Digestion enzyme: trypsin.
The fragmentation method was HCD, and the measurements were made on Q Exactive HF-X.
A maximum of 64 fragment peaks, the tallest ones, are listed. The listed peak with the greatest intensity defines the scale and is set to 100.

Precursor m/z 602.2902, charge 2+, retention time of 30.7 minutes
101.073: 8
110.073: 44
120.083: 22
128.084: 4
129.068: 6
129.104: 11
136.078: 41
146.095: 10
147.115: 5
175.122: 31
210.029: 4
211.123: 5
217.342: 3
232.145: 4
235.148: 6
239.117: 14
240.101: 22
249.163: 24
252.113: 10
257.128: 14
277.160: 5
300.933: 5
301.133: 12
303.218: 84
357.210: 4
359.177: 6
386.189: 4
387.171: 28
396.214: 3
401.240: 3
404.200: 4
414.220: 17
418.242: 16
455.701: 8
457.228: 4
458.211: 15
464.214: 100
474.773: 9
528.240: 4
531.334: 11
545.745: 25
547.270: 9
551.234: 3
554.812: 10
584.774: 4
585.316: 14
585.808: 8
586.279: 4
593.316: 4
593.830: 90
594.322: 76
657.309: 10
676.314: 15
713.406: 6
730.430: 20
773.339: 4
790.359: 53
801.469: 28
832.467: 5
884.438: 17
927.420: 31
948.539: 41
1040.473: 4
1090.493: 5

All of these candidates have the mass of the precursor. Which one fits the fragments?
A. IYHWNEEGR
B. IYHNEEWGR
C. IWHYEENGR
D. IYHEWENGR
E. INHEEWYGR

B fits best.

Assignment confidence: 99%
Fragment assignments: 464.21 y7²⁺, 790.36 y6, 110.07 imm. H, 136.08 imm. Y, 927.42 y7, 175.12 y1, 387.17 y6-NH3²⁺, 545.75 y8²⁺, 249.16 a2, 414.22 b3, 676.31 y5, 657.31 b5, 547.27 y4, 455.70 y7-NH3²⁺, 1090.49 y8, 277.16 b2, 773.34 y6-NH3, 232.15 y2
Looks chimeric with: QQFAQAIDKR (2+, m/z 602.83): 257.13 b2, 303.22 y2, 404.20 b3, 531.33 y4, 730.43 y6, 801.47 y7, 948.54 y8